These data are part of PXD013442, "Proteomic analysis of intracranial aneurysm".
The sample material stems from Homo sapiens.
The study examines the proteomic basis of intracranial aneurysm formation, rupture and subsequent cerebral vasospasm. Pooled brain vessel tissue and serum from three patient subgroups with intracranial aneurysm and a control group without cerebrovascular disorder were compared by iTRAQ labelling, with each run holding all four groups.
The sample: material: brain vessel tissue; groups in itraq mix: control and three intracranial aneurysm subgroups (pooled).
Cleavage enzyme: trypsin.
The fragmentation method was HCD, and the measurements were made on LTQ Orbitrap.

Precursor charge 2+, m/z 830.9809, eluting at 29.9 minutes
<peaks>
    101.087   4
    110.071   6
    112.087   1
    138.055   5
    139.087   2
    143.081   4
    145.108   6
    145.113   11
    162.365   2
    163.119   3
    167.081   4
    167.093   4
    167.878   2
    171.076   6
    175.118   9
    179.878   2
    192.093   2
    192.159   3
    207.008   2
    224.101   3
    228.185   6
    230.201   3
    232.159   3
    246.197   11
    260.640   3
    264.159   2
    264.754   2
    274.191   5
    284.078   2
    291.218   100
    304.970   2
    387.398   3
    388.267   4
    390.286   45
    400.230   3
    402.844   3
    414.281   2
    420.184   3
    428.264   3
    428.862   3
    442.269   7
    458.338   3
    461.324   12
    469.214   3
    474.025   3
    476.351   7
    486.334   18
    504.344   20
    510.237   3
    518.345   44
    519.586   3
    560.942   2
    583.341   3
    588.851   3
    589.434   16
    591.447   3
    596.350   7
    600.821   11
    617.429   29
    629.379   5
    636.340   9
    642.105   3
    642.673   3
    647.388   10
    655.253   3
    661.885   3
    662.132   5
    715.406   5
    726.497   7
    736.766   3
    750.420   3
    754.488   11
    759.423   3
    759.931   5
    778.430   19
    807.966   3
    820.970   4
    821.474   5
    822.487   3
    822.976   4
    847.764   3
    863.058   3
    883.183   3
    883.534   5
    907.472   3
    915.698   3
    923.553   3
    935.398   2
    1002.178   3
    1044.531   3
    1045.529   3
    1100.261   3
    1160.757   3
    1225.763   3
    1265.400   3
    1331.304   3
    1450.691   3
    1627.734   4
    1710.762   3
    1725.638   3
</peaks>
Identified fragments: y1 at 291.218 | y2 at 390.286 | y4 at 518.345 | b3 at 617.429 | b2 at 504.344 | y6 at 778.430 | b2-H2O at 486.334 | a3 at 589.434 | y3 at 461.324 | b8 2+ at 600.821 | b4 at 754.488 | y5 at 647.388 | b9 2+ at 636.340 | a2 at 476.351 | b5 2+ at 442.269 | immonium H at 110.071 | b5 at 883.534 | y5-H2O at 629.379 | y1-NH3 at 274.191 | y10 2+ at 715.406 | y8 isotope at 1045.529 | y7 at 907.472 | y8 at 1044.531
Match: (itraq4)-SK(itraq4)LHEMEGAVK(itraq4)
Estimated confidence: 90%
Mods: an iTRAQ 4-plex tag on the N-terminus, an iTRAQ 4-plex tag on K2 and an iTRAQ 4-plex tag on K11; Mass error: +7.8 ppm; Protein match: Myosin-11 (MYH11, P35749); Position in protein: 1799-1809; Organism: Homo sapiens; Neutral mass: 1659.947 Da